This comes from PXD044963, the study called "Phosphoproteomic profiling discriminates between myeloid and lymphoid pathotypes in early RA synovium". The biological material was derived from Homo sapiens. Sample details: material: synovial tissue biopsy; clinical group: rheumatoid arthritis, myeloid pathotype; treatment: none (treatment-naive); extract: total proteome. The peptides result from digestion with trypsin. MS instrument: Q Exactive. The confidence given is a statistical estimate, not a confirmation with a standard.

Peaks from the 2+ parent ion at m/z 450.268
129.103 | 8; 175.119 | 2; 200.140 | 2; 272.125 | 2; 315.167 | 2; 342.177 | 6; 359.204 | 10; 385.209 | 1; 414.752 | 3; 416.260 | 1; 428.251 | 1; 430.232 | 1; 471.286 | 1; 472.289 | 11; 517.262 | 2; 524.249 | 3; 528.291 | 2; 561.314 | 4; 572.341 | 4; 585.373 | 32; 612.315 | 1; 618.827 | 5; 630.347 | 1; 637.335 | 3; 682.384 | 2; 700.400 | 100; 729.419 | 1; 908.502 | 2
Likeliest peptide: AKDLLPSR
Probability: 0.99
Not ruled out: none found
Monoisotopic mass: 898.5236 Da
Intensity explained: 80%
Backbone bonds with an ion: 6 of 7
Protein match: Fibrinogen alpha chain (FGA, P02671)
Species: Homo sapiens
Specificity: one end was not made by the enzyme
Assigned peaks: {"y6": 700.400, "y5": 585.373, "y4": 472.289, "y3": 359.204, "y3-NH3": 342.177, "y7^2": 414.752, "b3": 315.167, "y6-H2O": 682.384, "b2": 200.140, "y1": 175.119, "b4": 428.251}